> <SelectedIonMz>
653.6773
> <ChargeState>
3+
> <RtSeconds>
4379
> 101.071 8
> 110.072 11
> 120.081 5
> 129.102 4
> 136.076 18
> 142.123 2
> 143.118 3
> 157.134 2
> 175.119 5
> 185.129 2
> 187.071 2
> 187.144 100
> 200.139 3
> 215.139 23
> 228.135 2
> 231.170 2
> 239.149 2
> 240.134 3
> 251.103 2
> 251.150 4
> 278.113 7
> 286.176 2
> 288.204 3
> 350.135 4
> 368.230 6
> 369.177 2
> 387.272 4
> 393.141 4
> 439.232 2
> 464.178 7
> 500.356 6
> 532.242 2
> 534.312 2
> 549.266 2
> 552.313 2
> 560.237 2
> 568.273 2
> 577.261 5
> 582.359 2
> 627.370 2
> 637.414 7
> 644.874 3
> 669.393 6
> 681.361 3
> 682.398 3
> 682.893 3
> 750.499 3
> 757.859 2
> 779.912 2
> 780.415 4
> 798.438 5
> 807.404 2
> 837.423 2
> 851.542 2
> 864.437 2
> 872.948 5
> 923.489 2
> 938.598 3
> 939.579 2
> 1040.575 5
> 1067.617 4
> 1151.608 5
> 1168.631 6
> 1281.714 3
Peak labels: imm Q (101.071), imm H (110.072), imm Y (136.076), int LA-CO (157.134), int LA (185.129), int AD (187.071), a2 (187.144), int NI-CO (200.139), b2 (215.139), int NI (228.135), y2 (231.170), int LH (251.150), int YN (278.113), b3 (286.176), int ADY (350.135), y3 (368.230), int DYN (393.141), int STLH (439.232), int ADYN (464.178), y5 (582.359), y6 (669.393), y12++ (779.912), y12++ iso1 (780.415), y7 (798.438), y13++ (837.423), y14-NH3++ (864.437), y14++ (872.948), y8 (1040.575), y9-NH3 (1151.608), y9 (1168.631), y10 (1281.714)
Best match: TLADYNIQK[+114.0429]ESTLHLV
Conf.: 99%
PTMs: a diglycine remnant of ubiquitin on K9; Chemical formula: C86H139N23O29; Calculated monoisotopic mass: 1958.0109 Da; Error: -0.4 ppm; Explained intensity: 73%; Backbone bonds with an ion: 11 of 15; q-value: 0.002; Precursor neutral mass: 1958.010 Da; Specificity: one end was not made by the enzyme

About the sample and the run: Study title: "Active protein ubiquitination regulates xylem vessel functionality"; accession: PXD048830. The sample material stems from Arabidopsis thaliana. Proteins were proteolysed with trypsin. How were the spectra acquired? On Q Exactive Plus, using HCD.